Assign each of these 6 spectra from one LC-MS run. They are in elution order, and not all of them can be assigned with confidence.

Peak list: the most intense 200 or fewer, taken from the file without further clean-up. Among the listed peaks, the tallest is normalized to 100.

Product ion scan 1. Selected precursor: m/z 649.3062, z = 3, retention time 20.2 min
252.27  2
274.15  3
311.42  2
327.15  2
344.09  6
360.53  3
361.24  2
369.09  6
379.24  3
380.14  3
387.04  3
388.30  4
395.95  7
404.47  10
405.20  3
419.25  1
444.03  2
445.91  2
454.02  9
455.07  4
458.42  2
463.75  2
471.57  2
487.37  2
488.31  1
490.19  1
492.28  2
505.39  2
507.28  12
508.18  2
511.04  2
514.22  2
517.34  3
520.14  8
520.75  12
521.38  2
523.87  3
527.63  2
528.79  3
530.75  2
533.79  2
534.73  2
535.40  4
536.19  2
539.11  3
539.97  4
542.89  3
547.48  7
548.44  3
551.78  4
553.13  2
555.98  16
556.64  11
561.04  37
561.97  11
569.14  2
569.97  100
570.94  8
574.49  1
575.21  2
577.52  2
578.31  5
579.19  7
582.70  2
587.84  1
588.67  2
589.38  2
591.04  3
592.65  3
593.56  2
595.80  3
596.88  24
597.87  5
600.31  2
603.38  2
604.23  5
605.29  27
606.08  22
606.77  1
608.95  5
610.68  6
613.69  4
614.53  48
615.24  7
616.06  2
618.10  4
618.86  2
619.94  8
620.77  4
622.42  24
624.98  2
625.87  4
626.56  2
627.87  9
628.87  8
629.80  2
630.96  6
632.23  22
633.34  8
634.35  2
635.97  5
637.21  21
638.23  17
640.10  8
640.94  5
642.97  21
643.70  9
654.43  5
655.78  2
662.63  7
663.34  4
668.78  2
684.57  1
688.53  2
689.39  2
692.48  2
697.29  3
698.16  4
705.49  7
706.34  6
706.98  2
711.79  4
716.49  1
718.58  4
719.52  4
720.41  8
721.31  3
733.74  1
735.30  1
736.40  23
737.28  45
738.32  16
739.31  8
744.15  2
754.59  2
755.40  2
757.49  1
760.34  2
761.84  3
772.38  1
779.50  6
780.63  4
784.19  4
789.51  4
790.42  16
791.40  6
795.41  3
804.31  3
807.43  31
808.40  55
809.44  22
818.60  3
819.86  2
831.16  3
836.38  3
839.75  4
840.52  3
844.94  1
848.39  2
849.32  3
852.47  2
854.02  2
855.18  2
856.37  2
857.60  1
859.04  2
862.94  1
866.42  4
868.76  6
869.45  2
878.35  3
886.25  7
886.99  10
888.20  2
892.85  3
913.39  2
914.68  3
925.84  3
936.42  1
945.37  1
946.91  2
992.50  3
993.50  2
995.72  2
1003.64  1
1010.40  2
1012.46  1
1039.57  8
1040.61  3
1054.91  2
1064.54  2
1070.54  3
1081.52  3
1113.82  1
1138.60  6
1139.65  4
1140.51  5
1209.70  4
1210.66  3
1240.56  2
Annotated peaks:
274.15 y2
388.30 y3
622.42 y5
737.28 y6
808.40 y7
379.24 b3
507.28 b4
705.49 b6
1039.57 b9
1138.60 b10
569.97 b10++
1209.70 b11
790.42 y7-H2O
561.04 b10-H2O++
605.29 b11++ or y5-NH3
720.41 y13++ or y6-NH3
643.70 parent-H2O+++
508.18 b4 isotope
738.32 y6 isotope
809.44 y7 isotope
1040.61 b9 isotope
1139.65 b10 isotope
1210.66 b11 isotope
ID: YSQKPTYGNVAN[Deamidated]SM[Oxidation]NVR
Estimated confidence: 0.98
Next best: none in contention
Elemental formula: C82H128N24O29S; Bond coverage: 9 of 16; Neutral mass: 1944.897 Da

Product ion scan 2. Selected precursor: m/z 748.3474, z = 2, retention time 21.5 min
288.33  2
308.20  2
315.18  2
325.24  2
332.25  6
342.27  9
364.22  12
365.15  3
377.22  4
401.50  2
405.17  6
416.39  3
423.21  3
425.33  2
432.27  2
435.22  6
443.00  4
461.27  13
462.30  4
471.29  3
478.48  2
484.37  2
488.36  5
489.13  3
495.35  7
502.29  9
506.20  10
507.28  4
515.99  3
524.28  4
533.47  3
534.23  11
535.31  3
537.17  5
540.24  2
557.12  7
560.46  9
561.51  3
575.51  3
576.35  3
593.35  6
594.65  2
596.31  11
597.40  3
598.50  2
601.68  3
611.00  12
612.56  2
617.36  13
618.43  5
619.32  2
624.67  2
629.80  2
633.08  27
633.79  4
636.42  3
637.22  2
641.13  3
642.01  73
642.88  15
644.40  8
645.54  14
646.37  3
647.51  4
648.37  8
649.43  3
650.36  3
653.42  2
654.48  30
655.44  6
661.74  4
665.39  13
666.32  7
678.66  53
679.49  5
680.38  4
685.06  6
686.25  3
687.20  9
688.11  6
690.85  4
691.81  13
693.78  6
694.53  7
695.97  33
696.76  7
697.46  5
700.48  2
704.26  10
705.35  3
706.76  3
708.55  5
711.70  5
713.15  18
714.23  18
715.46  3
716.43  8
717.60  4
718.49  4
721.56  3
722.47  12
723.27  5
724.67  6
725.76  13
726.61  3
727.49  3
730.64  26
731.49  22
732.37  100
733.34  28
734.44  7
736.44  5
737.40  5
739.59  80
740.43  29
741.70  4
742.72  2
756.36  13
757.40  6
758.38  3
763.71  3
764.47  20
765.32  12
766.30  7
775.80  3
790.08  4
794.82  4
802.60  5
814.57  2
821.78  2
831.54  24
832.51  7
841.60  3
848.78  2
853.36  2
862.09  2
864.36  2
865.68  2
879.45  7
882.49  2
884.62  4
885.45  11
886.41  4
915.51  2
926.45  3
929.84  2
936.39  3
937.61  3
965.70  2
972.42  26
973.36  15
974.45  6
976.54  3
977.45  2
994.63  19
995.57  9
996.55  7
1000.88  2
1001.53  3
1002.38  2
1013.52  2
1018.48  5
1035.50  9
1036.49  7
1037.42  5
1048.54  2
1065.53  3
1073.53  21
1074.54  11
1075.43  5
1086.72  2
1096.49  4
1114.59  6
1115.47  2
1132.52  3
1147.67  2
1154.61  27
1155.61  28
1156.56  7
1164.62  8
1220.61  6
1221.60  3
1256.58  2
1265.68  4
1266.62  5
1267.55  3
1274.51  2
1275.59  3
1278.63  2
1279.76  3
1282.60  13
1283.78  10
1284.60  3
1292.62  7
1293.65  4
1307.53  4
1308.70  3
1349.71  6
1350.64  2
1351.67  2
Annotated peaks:
332.25 y3
461.27 y4
560.46 y5
617.36 y6
732.37 y7
831.54 y8
994.63 y9
1154.61 y10
1282.60 y11
642.01 y11++
342.27 b3
502.29 b4
665.39 b5
764.47 b6
879.45 b7
936.39 b8
1035.50 b9
1164.62 b10
1278.63 b11
1349.71 b12
976.54 y9-H2O
325.24 b3-NH3
484.37 b4-H2O
648.37 b5-NH3
1018.48 b9-NH3
739.59 parent-H2O++
462.30 y4 isotope
561.51 y5 isotope
618.43 y6 isotope
649.43 b5-NH3 isotope
666.32 b5 isotope
733.34 y7 isotope
765.32 b6 isotope
832.51 y8 isotope
995.57 y9 isotope
1036.49 b9 isotope
1283.78 y11 isotope
1350.64 b12 isotope
ID: NVQC[Carbamidomethyl]YVN[Deamidated]GVENAK
Estimated confidence: 0.98
Next best: none in contention
Elemental formula: C62H98N18O23S; Bond coverage: 11 of 12; Neutral mass: 1494.680 Da

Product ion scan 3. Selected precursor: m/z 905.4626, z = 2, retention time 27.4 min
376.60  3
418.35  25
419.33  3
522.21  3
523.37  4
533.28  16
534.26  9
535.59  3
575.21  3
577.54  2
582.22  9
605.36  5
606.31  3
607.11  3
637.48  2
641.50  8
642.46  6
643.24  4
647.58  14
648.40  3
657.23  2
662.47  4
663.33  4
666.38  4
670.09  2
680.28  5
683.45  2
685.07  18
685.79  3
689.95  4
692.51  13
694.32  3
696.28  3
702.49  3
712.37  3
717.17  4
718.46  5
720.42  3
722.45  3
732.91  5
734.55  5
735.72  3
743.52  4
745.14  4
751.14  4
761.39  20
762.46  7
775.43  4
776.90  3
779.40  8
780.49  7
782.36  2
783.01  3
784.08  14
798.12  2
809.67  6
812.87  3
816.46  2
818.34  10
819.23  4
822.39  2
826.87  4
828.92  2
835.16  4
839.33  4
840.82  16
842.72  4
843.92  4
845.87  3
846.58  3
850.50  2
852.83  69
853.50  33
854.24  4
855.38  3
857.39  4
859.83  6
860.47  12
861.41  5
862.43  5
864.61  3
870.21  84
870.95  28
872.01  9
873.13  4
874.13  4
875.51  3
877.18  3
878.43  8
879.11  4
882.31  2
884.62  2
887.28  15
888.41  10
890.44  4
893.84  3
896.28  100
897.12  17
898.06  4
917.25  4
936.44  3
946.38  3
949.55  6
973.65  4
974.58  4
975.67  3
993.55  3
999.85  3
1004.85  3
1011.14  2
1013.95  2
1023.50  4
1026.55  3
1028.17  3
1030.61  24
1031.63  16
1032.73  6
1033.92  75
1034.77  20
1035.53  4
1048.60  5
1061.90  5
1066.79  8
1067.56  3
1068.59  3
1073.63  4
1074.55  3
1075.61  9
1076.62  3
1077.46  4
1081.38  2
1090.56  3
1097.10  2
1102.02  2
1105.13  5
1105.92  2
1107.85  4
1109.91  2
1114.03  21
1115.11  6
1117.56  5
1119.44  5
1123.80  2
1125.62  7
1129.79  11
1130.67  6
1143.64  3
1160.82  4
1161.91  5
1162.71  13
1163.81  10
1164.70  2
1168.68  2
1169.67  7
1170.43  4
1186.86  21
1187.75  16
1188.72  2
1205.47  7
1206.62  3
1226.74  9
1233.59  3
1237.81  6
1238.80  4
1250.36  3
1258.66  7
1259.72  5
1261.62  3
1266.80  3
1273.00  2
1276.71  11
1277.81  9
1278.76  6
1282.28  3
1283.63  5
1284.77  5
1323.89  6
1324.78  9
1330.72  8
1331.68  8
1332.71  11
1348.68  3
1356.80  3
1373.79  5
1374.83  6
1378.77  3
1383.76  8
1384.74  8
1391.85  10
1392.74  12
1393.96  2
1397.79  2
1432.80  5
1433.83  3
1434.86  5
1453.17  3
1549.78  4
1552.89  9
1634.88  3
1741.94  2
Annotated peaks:
418.35 y4
533.28 y5
860.47 y8
973.65 y9
1030.61 y10
1129.79 y11
1186.86 y12
784.08 y15++
840.82 y16++
680.28 b6
779.40 b7
949.55 b9
1048.60 b10
1276.71 b12
1391.85 b13
1634.88 b16
1168.68 y12-H2O
1169.67 y12-NH3
1549.78 y15-NH3
605.36 b5-H2O
818.34 b8-H2O
1143.64 b11-H2O
1258.66 b12-H2O
761.39 y7 or b7-H2O
896.28 parent-H2O++
419.33 y4 isotope
819.23 b8-H2O isotope
861.41 y8 isotope
1031.63 y10 isotope
1130.67 y11 isotope
1187.75 y12 isotope
1277.81 b12 isotope
ID: ELNEHGVGLVLDDGVSR as its M+1 isotope
Estimated confidence: 0.99
Next best: none in contention
Elemental formula: C76H125N23O28; Bond coverage: 11 of 16; Neutral mass: 1808.911 Da (M+1 peak)

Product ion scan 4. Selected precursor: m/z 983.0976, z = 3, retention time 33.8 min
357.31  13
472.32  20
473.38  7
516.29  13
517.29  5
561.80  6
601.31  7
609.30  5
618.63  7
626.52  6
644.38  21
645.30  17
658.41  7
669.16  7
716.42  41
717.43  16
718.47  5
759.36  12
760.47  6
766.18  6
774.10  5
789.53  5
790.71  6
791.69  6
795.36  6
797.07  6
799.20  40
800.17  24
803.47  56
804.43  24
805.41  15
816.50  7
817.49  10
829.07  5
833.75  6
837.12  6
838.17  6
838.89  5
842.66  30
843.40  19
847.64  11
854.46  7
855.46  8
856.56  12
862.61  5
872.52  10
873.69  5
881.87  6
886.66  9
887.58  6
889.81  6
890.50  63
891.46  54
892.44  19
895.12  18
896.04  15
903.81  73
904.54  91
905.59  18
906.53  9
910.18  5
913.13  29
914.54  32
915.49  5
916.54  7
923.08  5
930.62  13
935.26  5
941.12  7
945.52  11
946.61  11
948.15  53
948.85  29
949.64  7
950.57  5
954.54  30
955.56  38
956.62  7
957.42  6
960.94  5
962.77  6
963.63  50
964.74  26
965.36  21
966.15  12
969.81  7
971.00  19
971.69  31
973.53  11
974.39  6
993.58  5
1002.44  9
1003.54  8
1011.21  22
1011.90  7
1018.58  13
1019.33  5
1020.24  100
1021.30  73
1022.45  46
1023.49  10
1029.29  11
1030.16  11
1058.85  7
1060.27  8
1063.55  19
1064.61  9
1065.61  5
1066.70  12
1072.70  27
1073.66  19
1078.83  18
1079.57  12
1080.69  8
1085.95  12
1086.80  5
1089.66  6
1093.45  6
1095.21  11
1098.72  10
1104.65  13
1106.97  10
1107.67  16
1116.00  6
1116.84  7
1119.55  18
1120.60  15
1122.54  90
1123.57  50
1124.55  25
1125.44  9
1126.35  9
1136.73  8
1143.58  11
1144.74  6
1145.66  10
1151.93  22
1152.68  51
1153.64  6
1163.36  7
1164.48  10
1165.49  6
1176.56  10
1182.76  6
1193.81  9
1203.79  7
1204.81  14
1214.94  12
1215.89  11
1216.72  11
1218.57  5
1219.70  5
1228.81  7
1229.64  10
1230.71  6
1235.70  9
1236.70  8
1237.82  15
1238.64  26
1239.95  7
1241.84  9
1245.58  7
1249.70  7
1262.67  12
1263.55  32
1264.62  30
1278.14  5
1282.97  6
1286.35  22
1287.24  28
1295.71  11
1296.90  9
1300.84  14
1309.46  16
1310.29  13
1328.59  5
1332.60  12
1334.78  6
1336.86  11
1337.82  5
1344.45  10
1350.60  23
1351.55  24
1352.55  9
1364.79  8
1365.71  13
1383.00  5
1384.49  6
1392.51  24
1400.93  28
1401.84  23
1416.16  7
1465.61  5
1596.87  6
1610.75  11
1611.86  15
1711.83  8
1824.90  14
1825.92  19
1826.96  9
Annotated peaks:
357.31 y3
472.32 y4
601.31 y5
716.42 y6
803.47 y7
890.50 y8
1122.54 y10
1235.70 y11
1596.87 y14
799.20 y14++
842.66 y15++
914.54 y17++
1309.46 y24++
516.29 b4
644.38 b5
759.36 b6
816.50 b7
1119.55 b10
1176.56 b11
1263.55 b12
1350.60 b13
1610.75 b15
1711.83 b16
856.56 b16++
1824.90 b17
913.13 b17++
963.63 b18++
1029.29 b19++
1072.70 b20++
1116.00 b21++
1295.71 b24++
1400.93 b26++
1218.57 y11-NH3
1245.58 b12-H2O
1332.60 b13-H2O
1020.24 b19-H2O++
1063.55 b20-H2O++
473.38 y4 isotope
517.29 b4 isotope
717.43 y6 isotope
760.47 b6 isotope
804.43 y7 isotope
1120.60 b10 isotope
1123.57 y10 isotope
1236.70 y11 isotope
1264.62 b12 isotope
1351.55 b13 isotope
1825.92 b17 isotope
ID: SLEWQN[Deamidated]GSDTGSSPYTITMSSDEDPLK as its M+1 isotope
Estimated confidence: 0.90
Next best: none in contention
Elemental formula: C124H188N30O51S; Bond coverage: 20 of 26; Neutral mass: 2946.271 Da (M+1 peak)

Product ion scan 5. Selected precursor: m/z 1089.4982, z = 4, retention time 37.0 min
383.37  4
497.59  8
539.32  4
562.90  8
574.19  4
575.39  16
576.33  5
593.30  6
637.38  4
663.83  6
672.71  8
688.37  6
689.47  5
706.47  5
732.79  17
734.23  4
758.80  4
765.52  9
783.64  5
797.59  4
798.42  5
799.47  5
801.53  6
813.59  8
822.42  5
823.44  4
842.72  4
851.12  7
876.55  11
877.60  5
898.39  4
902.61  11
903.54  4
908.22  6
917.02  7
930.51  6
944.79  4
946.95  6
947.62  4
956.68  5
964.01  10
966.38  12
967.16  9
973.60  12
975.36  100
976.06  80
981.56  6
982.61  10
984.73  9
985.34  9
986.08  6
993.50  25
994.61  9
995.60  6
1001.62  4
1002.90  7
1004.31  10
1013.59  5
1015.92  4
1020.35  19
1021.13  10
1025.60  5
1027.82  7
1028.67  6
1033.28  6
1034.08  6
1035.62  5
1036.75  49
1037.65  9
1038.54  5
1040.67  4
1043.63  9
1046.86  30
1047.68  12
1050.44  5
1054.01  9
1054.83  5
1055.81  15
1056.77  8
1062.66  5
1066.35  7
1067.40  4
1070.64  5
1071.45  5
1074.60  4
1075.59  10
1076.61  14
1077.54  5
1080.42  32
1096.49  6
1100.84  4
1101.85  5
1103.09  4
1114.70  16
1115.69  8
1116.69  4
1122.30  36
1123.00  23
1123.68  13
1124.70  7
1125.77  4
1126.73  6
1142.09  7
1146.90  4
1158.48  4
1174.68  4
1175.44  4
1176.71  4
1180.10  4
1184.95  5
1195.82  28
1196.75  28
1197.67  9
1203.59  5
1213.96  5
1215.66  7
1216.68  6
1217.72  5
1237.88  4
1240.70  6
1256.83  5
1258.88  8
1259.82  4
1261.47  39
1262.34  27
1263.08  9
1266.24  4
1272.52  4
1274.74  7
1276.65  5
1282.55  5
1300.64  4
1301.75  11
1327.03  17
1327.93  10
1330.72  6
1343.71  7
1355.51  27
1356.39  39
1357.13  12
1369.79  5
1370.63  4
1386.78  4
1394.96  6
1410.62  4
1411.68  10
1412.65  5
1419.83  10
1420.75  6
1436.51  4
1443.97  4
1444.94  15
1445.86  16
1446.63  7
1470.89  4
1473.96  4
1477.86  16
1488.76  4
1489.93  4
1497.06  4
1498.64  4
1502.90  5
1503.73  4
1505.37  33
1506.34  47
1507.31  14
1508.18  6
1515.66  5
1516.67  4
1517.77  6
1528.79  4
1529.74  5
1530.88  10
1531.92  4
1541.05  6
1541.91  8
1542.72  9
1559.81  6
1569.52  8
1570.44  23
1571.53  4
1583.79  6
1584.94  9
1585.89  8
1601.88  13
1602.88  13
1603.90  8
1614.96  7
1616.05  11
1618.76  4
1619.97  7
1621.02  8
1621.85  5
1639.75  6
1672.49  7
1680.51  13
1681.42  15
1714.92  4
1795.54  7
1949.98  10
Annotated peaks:
765.52 y7
993.50 y9
497.59 y9++
1122.30 y20++
1261.47 y22++
1327.03 y23++
1355.51 y24++
1419.83 y25++
1505.37 y27++
1004.31 y27+++
1080.42 y30+++
930.51 b8
1043.63 b9
1114.70 b10
1215.66 b11
1272.52 b12
1343.71 b13
672.71 b13++
1515.66 b15
1055.81 b20++
1680.51 b31++
985.34 y26+++ or y17++
1046.86 y29+++ or b20-H2O++
1445.86 b27++ or y13-H2O
994.61 y9 isotope
1115.69 b10 isotope
1216.68 b11 isotope
1516.67 b15 isotope
ID: EGKLEEEDLATGAGDQGMMFGFAC[Carbamidomethyl]N[Deamidated]ETPELMPMPISLAHK as its M+2 isotope
Estimated confidence: 0.45
Next best: EGKLEEEDLATGAGDQGMMFGFAC[Carbamidomethyl]NETPELMPMPISLAHK as its M+3 isotope [0.40]; EGKLEEEDLATGAGDQ[Deamidated]GMMFGFAC[Carbamidomethyl]NETPELMPMPISLAHK as its M+2 isotope [0.05]
Deamidation and a 13C precursor both add about 1 Da.
Neutral mass: 4353.964 Da (M+2 peak)

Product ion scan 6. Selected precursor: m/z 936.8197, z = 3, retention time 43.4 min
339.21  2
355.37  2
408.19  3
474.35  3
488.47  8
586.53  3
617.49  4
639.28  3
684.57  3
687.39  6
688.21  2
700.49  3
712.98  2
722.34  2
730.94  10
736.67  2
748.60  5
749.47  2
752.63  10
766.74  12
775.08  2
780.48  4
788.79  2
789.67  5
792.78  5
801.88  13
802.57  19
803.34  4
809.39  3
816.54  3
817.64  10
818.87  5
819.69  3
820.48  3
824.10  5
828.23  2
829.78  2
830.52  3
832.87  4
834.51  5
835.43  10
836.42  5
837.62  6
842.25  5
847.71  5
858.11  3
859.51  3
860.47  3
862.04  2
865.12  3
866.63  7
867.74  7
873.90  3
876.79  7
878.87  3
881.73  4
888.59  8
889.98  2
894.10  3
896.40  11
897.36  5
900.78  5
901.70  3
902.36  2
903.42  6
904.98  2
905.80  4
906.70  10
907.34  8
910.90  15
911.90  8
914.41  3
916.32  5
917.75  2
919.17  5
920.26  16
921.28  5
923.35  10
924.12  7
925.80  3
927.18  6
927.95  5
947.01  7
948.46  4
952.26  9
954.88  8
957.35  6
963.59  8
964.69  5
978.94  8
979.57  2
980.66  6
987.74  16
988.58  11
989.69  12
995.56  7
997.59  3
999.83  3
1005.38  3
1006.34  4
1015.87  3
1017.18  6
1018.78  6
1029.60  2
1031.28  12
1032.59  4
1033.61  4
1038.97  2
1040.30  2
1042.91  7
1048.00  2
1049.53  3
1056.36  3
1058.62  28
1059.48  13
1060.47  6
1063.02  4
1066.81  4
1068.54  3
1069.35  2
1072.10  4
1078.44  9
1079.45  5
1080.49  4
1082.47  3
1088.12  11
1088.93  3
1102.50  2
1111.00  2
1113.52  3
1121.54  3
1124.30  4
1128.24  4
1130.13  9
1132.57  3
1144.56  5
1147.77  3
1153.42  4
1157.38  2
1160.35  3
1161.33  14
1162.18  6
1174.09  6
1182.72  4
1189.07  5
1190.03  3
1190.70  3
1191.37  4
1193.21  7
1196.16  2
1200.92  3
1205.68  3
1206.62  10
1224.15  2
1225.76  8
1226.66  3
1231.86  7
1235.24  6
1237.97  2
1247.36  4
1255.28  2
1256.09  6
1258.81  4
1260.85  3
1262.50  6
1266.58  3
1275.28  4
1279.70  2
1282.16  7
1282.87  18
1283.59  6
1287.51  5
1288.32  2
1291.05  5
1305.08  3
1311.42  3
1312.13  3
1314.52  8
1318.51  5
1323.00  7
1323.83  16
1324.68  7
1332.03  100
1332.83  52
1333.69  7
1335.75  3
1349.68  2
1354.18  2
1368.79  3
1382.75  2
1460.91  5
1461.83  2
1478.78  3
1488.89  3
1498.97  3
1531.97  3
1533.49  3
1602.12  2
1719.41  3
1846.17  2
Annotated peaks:
488.47 y4
617.49 y5
748.60 y6
835.43 y7
906.70 y8
963.59 y9
1078.44 y10
1206.62 y11
896.40 y17++
881.73 b10
1018.78 b11
1147.77 b12
1460.91 b15
1531.97 b16
766.74 b16++
801.88 b17++
1846.17 b19
952.26 b20++
987.74 b21++
1031.28 b22++
1161.33 b24++
817.64 y7-H2O
888.59 y8-H2O
1332.03 b27++ or b14
749.47 y6 isotope
836.42 y7 isotope
1079.45 y10 isotope
1461.83 b15 isotope
ID: AVTGGLGLIVHEIAEAAQN[Deamidated]GASMEELVK
Estimated confidence: 0.90
Next best: AVTGGLGLIVHEIAEAAQ[Deamidated]NGASMEELVK [0.10]
Localization is not certain.
Elemental formula: C121H202N32O42S; Bond coverage: 13 of 27; Neutral mass: 2807.437 Da

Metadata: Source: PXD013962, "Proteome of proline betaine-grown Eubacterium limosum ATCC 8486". The biological material was derived from Eubacterium limosum. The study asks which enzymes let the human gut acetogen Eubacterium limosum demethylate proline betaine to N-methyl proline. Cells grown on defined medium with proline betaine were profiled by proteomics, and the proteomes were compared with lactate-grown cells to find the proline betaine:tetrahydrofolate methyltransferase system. Sample details: strain: ATCC 8486; material: cells; medium: defined medium with 50 mM proline betaine; treatment: growth substrate proline betaine. The protease used was trypsin. For these measurements the instrument was Orbitrap Fusion. Low-resolution MS/MS; allow 0.5 m/z on fragment masses.